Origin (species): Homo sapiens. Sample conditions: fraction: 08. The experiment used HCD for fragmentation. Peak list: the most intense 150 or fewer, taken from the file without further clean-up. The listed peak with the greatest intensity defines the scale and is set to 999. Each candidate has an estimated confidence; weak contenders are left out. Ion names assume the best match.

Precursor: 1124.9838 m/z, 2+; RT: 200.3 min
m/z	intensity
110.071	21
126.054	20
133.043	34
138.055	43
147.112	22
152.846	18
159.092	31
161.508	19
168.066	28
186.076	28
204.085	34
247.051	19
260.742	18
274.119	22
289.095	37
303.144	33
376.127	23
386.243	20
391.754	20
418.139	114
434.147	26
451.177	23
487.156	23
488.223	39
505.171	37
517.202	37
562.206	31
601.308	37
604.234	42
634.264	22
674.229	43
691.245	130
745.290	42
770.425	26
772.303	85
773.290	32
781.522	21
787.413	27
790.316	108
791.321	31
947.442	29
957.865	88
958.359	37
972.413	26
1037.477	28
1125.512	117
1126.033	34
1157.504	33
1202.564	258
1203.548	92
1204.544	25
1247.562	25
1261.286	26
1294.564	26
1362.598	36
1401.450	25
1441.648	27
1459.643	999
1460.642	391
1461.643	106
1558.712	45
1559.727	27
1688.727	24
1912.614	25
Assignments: 303.144 [y2]; 488.223 [y5]; 601.308 [y6]; 787.413 [y8]; 947.442 [y9]; 1202.564 [y12]; 1362.598 [y13]; 1459.643 [y14]; 1558.712 [y15]; 274.119 [b2]; 434.147 [b3]; 562.206 [b4]; 691.245 [b5]; 790.316 [b6]; 1441.648 [y14-18]; 674.229 [b5-17]; 772.303 [b6-18]; 773.290 [b6-17]; 289.095 [internal-C[+57.0215]Q]; 376.127 [internal-SC[+57.0215]Q]; 418.139 [internal-C[+57.0215]QE]; 505.171 [internal-SC[+57.0215]QE]; 110.071 [H immonium]; 133.043 [C(cam) immonium]; 159.092 [W immonium]; 791.321 [b6 iso1]; 1460.642 [y14 iso1]; 1461.643 [y14 iso2]; 1559.727 [y15 iso1]
Best hit: WSC[+57.0215]QEVPC[+57.0215]PGTC[+57.0215]SVLGGAHF (almost certain, 99%)
Modified residues: carbamidomethylation on C3, carbamidomethylation on C8 and carbamidomethylation on C12; Explained intensity: 71%; Source protein: Mucin-5AC (MUC5AC, P98088); Taxon: Homo sapiens; Observed mass: 2247.953 Da